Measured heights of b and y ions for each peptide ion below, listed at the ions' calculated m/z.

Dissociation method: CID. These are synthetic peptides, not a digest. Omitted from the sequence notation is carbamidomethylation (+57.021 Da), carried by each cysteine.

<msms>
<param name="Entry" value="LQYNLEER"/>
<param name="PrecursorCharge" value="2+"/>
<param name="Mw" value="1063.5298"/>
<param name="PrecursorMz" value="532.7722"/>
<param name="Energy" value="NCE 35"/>
<mz>175.119 242.150 273.648 304.162 330.669 405.213 412.201 433.204 476.230 519.256 546.288 632.340 660.331 761.383 823.394 890.425 951.453</mz>
<int>1 24 1 5 1 5 1 10 8 2 5 3 16 2 100 1 2</int>
<ion>"y1" "b2" "y4++" "y2" "y5++" "b3" "y6++" "y3" "y7++" "b4" "y4" "b5" "y5" "b6" "y6" "b7" "y7"</ion>
</msms>

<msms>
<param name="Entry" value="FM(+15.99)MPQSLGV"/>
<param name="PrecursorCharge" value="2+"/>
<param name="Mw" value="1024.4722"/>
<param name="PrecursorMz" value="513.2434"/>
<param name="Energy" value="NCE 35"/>
<mz>175.108 288.192 295.111 375.224 426.152 600.335 651.263 731.376 738.295 851.379 878.411 908.400</mz>
<int>36 26 32 57 68 33 100 6 22 96 5 47</int>
<ion>"y2" "y3" "b2" "y4" "b3" "y6" "b5" "y7" "b6" "b7" "y8" "b8"</ion>
</msms>

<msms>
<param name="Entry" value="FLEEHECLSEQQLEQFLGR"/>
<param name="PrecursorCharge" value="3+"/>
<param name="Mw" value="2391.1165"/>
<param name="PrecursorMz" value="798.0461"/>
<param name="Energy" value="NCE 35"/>
<mz>232.140 246.650 261.160 345.224 375.201 390.202 431.743 473.192 492.293 495.772 519.245 529.734 559.801 573.250 620.352 624.323 637.772 656.304 667.839 701.801 724.381 749.394 765.830 785.346 804.396 822.372 862.478 868.917 886.893 937.447 945.377 950.923 990.537 1001.968 1024.457 1058.461 1066.489 1080.999 1109.510 1118.595 1145.493 1247.638 1274.536 1334.670 1402.594 1447.754 1530.653 1607.785 1643.737 1736.827 1772.780</mz>
<int>15 1 2 20 1 1 3 4 44 4 2 2 12 4 49 5 8 4 14 22 4 100 61 4 4 48 72 6 33 4 8 34 32 6 74 40 18 93 28 10 15 3 17 3 9 1 3 1 1 1 1</int>
<ion>"y2" "y4++" "b2" "y3" "y6++" "b3" "y7++" "b7++" "y4" "y8++" "b4" "b8++" "y9++" "b9++" "y5" "y10++" "b10++" "b5" "y11++" "b11++" "y12++" "y6" "b12++" "b6" "y13++" "b13++" "y7" "y14++" "b14++" "y15++" "b7" "b15++" "y8" "y16++" "b16++" "b8" "y17++" "b17++" "b18++" "y9" "b9" "y10" "b10" "y11" "b11" "y12" "b12" "y13" "b13" "y14" "b14"</ion>
</msms>

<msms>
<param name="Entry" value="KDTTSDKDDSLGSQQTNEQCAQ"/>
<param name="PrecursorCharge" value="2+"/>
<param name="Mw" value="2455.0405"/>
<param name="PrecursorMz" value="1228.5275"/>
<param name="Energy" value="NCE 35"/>
<mz>345.177 378.144 446.225 506.203 533.257 632.289 635.245 648.284 749.288 776.378 850.336 854.387 891.405 904.889 911.409 962.403 975.930 978.395 1006.432 1039.959 1056.443 1093.464 1106.453 1106.967 1119.974 1155.493 1164.480 1193.485 1206.548 1250.507 1263.570 1350.602 1363.591 1450.623 1478.661 1565.650 1606.719 1680.677 1707.767 1808.772 1821.810 1923.798 1950.852</mz>
<int>1 5 3 7 3 2 4 46 9 19 16 2 28 1 2 4 6 16 100 11 5 20 21 21 29 94 12 17 63 22 19 21 15 52 31 14 26 6 15 31 10 3 14</int>
<ion>"b3" "y3" "b4" "y4" "b5" "b12++" "y5" "b6" "y6" "b7" "y7" "b16++" "b8" "y16++" "b17++" "y17++" "b18++" "y8" "b9" "b19++" "y19++" "b10" "y9" "y20++" "b20++" "b21++" "y21++" "y10" "b11" "y11" "b12" "b13" "y12" "y13" "b14" "y14" "b15" "y15" "b16" "y16" "b17" "y17" "b18"</ion>
</msms>

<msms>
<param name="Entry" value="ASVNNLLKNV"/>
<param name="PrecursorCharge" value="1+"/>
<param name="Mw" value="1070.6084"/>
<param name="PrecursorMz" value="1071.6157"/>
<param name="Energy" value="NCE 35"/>
<mz>360.224 372.188 473.308 486.231 586.392 599.315 700.435 712.399 814.478 840.494 913.547 954.537 1000.579</mz>
<int>6 1 11 3 4 16 6 24 10 15 6 100 2</int>
<ion>"y3" "b4" "y4" "b5" "y5" "b6" "y6" "b7" "y7" "b8" "y8" "b9" "y9"</ion>
</msms>

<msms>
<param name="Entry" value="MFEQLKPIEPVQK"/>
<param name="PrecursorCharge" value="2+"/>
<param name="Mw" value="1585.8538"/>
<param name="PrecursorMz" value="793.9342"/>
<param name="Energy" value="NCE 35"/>
<mz>275.171 279.116 357.213 374.240 389.202 408.159 437.728 471.293 494.270 526.329 536.217 558.792 590.358 600.335 607.318 649.301 654.880 656.852 713.419 720.881 728.414 777.396 810.472 874.449 938.567 987.533 1051.651 1116.576 1179.710 1213.629 1308.752 1312.697 1440.755 1455.821</mz>
<int>4 5 1 2 1 8 1 44 1 1 13 1 6 7 1 32 9 1 3 3 7 12 100 2 39 8 15 40 3 1 2 16 7 1</int>
<ion>"y2" "b2" "y6++" "y3" "b6++" "b3" "b7++" "y4" "b8++" "y9++" "b4" "b9++" "y10++" "y5" "b10++" "b5" "y11++" "b11++" "y6" "b12++" "y12++" "b6" "y7" "b7" "y8" "b8" "y9" "b9" "y10" "b10" "y11" "b11" "b12" "y12"</ion>
</msms>

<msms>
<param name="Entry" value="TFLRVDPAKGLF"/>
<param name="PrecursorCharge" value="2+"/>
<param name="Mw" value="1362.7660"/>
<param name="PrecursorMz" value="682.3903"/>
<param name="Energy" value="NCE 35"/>
<mz>249.123 279.170 336.192 362.207 374.205 415.232 450.751 464.287 501.790 514.798 518.309 535.324 543.309 558.332 599.851 617.377 631.866 632.377 732.404 747.404 829.457 846.472 900.494 1002.573 1028.589 1085.610 1115.657 1198.694 1262.726</mz>
<int>2 1 2 1 1 1 1 7 1 7 4 6 17 4 46 6 2 56 100 1 3 1 31 1 13 2 1 1 1</int>
<ion>"b2" "y2" "y3" "b3" "y7++" "b7++" "b8++" "y4" "y9++" "b9++" "b4" "y5" "b10++" "y10++" "b11++" "b5" "y11++" "y6" "b6" "y7" "b7" "y8" "b8" "y9" "b9" "b10" "y10" "b11" "y11"</ion>
</msms>

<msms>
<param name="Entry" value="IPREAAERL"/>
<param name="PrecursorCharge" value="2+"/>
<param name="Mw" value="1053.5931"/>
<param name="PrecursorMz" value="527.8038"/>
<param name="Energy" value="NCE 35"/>
<mz>211.144 248.648 280.164 284.166 288.203 344.685 367.245 384.206 417.246 422.735 462.257 471.262 488.283 496.288 559.320 567.325 638.362 688.362 767.405 844.464 923.506 941.516</mz>
<int>1 1 1 1 4 1 1 1 1 5 6 100 1 2 2 1 2 4 8 1 1 1</int>
<ion>"b2" "b4++" "y5++" "b5++" "y2" "y6++" "b3" "b7++" "y3" "y7++" "b8++" "y8++" "y4" "b4" "y5" "b5" "b6" "y6" "b7" "y7" "b8" "y8"</ion>
</msms>

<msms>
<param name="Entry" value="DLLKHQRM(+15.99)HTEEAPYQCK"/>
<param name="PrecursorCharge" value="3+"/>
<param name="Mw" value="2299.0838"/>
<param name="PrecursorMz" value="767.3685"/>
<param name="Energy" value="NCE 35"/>
<mz>218.105 229.118 235.652 304.182 307.143 342.202 348.163 368.211 435.202 446.262 448.203 470.297 512.724 519.779 563.248 588.309 598.265 607.356 638.833 695.318 703.354 705.295 735.415 766.355 783.345 803.394 847.375 851.920 891.516 895.398 915.904 997.481 1024.440 1036.494 1038.551 1077.496 1125.488 1175.610 1262.547 1276.658 1405.700 1409.582 1605.780</mz>
<int>1 4 1 1 21 8 3 2 4 2 2 3 3 5 2 20 15 12 14 49 33 8 84 1 8 56 23 6 13 12 100 62 17 2 8 19 14 2 4 2 2 1 1</int>
<ion>"y3++" "b2" "b4++" "b5++" "y2" "b3" "y5++" "b6++" "y3" "b7++" "y7++" "b4" "y8++" "b8++" "y9++" "b9++" "y4" "b5" "b10++" "y5" "b11++" "y11++" "b6" "y6" "y12++" "b13++" "y13++" "b14++" "b7" "y7" "y14++" "b16++" "y8" "y16++" "b8" "b17++" "y9" "b9" "y10" "b10" "b11" "y11" "b13"</ion>
</msms>

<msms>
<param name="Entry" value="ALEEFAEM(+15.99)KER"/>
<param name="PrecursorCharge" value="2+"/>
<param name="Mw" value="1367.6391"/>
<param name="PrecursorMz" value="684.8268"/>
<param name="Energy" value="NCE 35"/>
<mz>304.162 314.171 390.189 432.257 443.214 463.724 528.245 533.250 579.292 590.282 592.766 597.771 649.308 661.319 708.334 779.372 790.362 926.440 937.397 1055.483 1065.492 1184.525 1194.535</mz>
<int>15 9 4 24 18 17 39 2 40 12 100 9 24 17 40 78 14 82 5 28 5 24 28</int>
<ion>"y2" "b3" "y6++" "y3" "b4" "y7++" "y8++" "b9++" "y4" "b5" "y9++" "b10++" "y10++" "b6" "y5" "y6" "b7" "y7" "b8" "y8" "b9" "y9" "b10"</ion>
</msms>

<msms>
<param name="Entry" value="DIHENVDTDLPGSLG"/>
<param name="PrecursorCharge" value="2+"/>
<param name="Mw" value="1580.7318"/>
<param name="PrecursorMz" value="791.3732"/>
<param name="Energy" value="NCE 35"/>
<mz>229.118 276.155 333.177 366.177 412.183 430.230 495.220 520.220 543.314 576.762 609.263 625.288 653.799 658.341 677.318 697.315 708.331 733.860 753.857 759.388 823.358 874.415 924.406 973.484 1039.433 1087.527 1152.517 1216.569 1249.570 1306.591 1353.628 1393.623</mz>
<int>1 1 1 1 4 59 1 1 6 1 1 2 2 1 1 24 8 1 49 5 4 4 4 1 9 1 100 1 1 2 1 5</int>
<ion>"b2" "y3" "y4" "b3" "b7++" "y5" "b4" "b9++" "y6" "b10++" "b5" "b11++" "b12++" "y7" "y13++" "b13++" "b6" "y14++" "b14++" "y8" "b7" "y9" "b8" "y10" "b9" "y11" "b10" "y12" "b11" "b12" "y13" "b13"</ion>
</msms>

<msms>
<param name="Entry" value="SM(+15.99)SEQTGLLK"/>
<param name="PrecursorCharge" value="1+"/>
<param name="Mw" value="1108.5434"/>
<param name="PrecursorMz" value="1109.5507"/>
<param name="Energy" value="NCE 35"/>
<mz>322.107 373.281 430.302 451.149 531.350 579.208 659.409 680.256 737.277 788.451 850.361 875.483 963.445 1022.519</mz>
<int>3 3 53 6 95 15 79 6 9 39 84 66 100 3</int>
<ion>"b3" "y3" "y4" "b4" "y5" "b5" "y6" "b6" "b7" "y7" "b8" "y8" "b9" "y9"</ion>
</msms>